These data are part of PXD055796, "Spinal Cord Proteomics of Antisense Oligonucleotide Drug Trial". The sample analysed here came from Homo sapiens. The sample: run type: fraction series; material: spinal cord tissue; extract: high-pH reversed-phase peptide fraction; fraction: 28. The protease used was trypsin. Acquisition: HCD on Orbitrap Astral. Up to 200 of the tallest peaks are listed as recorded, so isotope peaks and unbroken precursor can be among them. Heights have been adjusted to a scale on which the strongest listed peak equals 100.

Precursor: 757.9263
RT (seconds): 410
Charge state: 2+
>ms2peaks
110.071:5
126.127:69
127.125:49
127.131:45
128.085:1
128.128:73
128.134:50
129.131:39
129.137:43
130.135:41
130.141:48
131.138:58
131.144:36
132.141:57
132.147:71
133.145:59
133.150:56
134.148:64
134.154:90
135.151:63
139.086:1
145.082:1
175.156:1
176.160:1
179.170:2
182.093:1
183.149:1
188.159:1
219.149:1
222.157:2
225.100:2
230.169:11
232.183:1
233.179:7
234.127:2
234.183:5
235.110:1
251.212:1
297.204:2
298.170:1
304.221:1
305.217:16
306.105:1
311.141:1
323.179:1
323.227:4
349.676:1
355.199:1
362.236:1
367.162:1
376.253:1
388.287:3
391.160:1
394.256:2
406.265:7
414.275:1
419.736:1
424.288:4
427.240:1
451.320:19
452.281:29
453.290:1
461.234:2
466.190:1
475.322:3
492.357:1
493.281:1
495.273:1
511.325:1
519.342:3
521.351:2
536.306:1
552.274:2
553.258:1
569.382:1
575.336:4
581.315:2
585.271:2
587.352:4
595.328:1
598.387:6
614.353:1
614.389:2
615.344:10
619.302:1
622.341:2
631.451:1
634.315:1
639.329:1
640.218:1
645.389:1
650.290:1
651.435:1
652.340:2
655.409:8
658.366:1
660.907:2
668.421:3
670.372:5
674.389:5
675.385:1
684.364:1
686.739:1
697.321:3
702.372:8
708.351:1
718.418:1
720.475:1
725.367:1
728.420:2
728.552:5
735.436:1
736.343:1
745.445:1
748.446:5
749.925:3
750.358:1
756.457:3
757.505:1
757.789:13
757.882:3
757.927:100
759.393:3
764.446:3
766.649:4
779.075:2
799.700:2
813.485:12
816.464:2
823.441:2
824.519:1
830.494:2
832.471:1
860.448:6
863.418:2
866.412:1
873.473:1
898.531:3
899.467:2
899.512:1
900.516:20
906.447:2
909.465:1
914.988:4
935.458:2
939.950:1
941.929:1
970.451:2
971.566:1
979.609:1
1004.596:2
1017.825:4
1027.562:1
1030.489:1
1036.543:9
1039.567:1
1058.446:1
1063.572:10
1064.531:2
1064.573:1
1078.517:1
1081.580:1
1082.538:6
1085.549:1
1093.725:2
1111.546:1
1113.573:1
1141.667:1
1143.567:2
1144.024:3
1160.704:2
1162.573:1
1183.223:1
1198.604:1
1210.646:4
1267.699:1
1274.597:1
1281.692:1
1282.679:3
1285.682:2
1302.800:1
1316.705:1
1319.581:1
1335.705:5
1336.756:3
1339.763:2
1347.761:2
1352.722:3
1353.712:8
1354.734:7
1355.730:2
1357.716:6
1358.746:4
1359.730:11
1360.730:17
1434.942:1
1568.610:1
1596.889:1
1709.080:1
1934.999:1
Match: [TMTpro]-FYSGTGFK[TMTpro], 0.99
PTMs: a TMTpro tag on the N-terminus and a TMTpro tag on K8; Chemical formula: C60[13C]14H109N11[15N]4O18; Monoisotopic mass: 1513.8426 Da; Share of listed intensity explained: 77%; Cleavages seen: 6 of 7; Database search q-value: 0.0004; Species: Homo sapiens; Neutral mass: 1513.838 Da
Matched peaks: 757.927 (precursor++), 134.154 (reporter), 128.128 (reporter), 132.147 (reporter), 126.127 (reporter), 134.148 (reporter), 135.151 (reporter), 133.145 (reporter), 131.138 (reporter), 132.141 (reporter), 133.150 (reporter), 128.134 (reporter), 127.125 (reporter), 130.141 (reporter), 127.131 (reporter), 129.137 (reporter), 130.135 (reporter), 129.131 (reporter), 131.144 (reporter), 452.281 (b1), 900.516 (y6), 451.320 (y1), 813.485 (y5), 1063.572 (y7), 615.344 (b2), 1036.543 (a7), 655.409 (y3), 702.372 (b3), 860.448 (b5), 598.387 (y2), 674.389 (a3), 424.288 (a1), 587.352 (a2), 899.467 (b6-H2O), 1064.531 (b7), 684.364 (b3-H2O), 1064.573 (y7 iso1)